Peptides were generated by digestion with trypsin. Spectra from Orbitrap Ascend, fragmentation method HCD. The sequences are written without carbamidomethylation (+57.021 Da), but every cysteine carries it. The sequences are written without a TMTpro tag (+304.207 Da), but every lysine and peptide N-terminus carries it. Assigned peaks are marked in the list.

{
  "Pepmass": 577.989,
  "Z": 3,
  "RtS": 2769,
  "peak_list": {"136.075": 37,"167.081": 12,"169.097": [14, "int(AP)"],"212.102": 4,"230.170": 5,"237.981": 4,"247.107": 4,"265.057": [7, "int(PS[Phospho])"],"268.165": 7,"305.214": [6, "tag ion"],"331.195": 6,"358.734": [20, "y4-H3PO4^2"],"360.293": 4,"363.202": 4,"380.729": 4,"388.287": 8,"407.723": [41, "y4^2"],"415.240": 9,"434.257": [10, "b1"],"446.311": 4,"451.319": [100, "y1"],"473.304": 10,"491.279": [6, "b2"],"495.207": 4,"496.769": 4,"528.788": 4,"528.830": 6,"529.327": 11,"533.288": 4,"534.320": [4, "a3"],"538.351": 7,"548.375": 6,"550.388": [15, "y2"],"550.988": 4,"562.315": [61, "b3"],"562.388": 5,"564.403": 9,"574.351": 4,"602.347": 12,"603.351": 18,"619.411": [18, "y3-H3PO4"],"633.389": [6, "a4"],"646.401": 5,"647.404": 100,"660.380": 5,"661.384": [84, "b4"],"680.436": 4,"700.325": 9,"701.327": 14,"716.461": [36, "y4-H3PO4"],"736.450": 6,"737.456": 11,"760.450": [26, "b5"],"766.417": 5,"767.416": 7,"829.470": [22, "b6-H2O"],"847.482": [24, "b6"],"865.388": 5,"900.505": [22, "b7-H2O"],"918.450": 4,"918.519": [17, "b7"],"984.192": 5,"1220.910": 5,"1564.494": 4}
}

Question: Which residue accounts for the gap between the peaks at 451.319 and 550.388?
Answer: They sit 99.069 apart, and that matches valine (V) (residue mass 99.068).

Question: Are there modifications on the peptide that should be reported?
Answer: Yes. On the peptide: phosphorylation on S9.

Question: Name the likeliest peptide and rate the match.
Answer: EGAVVSAPS[Phospho]VK
ID confidence: near certain

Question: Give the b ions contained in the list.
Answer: b1, b2, b3, b4, b5, b6 and b7.

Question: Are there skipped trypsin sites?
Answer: No.

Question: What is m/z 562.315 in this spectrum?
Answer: m/z 562.315 corresponds to b3, i.e. the first 3 residues (EGA), charge 1+.